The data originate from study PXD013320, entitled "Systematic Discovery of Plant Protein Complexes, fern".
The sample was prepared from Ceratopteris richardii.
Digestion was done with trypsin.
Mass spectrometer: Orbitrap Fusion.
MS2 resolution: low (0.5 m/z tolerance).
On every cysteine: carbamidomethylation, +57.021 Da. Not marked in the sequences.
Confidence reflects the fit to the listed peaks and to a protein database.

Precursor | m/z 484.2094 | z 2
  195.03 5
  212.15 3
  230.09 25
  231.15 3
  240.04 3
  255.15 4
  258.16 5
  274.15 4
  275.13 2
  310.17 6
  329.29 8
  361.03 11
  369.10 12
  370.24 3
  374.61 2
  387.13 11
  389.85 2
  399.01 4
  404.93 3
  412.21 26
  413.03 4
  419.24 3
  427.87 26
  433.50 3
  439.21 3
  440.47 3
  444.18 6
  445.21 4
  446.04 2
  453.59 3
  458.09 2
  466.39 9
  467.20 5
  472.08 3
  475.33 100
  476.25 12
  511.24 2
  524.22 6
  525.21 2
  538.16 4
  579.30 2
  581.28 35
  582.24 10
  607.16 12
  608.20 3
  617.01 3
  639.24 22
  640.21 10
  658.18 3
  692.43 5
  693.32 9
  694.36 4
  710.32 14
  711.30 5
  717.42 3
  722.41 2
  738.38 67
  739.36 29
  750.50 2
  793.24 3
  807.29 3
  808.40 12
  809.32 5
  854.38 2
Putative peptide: [Acetyl]-AGSEGYDAR, 99%
Precursor mass error: -0.0 ppm; Bonds covered: 6 of 8; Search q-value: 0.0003
Peak annotations: 361.03 (y3), 524.22 (y4), 581.28 (y5), 710.32 (y6), 854.38 (y8), 427.87 (y8²⁺), 258.16 (b3), 387.13 (b4), 444.18 (b5), 607.16 (b6), 793.24 (b8), 693.32 (y6-NH3), 240.04 (b3-H2O), 369.10 (b4-H2O), 230.09 (a3), 475.33 (precursor-H2O²⁺), 370.24 (b4-H2O+i), 525.21 (y4+i), 582.24 (y5+i), 608.20 (b6+i), 694.36 (y6-NH3+i), 711.30 (y6+i)